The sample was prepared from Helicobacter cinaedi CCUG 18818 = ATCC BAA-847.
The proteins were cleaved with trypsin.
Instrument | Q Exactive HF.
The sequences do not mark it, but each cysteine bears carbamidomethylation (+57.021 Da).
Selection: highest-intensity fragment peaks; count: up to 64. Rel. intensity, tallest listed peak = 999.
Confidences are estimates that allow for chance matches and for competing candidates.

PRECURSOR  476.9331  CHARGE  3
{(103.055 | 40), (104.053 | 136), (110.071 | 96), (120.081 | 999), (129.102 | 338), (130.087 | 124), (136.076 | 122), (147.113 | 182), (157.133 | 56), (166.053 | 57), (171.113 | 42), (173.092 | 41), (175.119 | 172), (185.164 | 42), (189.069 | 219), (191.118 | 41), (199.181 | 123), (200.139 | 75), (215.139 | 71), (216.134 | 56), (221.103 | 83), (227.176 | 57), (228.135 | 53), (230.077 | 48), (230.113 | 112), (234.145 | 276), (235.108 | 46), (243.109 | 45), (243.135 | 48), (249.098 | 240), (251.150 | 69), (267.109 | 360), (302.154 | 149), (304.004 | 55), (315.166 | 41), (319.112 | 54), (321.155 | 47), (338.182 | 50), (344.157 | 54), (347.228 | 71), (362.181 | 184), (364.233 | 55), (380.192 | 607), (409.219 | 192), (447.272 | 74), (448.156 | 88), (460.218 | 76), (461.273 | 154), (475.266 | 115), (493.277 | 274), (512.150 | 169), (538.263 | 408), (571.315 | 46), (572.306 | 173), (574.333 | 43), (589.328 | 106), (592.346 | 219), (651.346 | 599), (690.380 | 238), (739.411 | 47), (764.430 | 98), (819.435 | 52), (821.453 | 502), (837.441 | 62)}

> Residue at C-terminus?
Lysine (K)

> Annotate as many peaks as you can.
147.11 is y1 +K; 234.15 is y2 +S; 347.23 is y3 +L; 461.27 is y4 +N; 589.33 is y5 +Q; 690.38 is y6 +T; 837.44 is y7 +F; 267.11 is b2 +EH; 380.19 is b3 +L; 493.28 is b4 +I; 592.35 is b5 +V; 739.41 is b6 +F; 129.10 is y1-H2O; 130.09 is y1-NH3; 216.13 is y2-H2O; 571.32 is y5-H2O; 572.31 is y5-NH3; 819.44 is y7-H2O; 249.10 is b2-H2O; 362.18 is b3-H2O; 475.27 is b4-H2O; 574.33 is b5-H2O; 199.18 is int LI-CO; 200.14 is int NL-CO; 227.18 is int LI; 228.14 is int NL; 230.11 is int TQ; 243.11 is int QN; 251.15 is int HL; 315.17 is int NLS; 344.16 is int TQN; 364.23 is int HLI; 110.07 is immonium H; 120.08 is immonium F

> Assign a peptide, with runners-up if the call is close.
* EHLIVFTQNLSK: 99%

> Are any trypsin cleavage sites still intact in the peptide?
None were missed.

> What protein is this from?
GTP cyclohydrolase-2 (ribA, A0AAI8QH41), residues 35 to 46.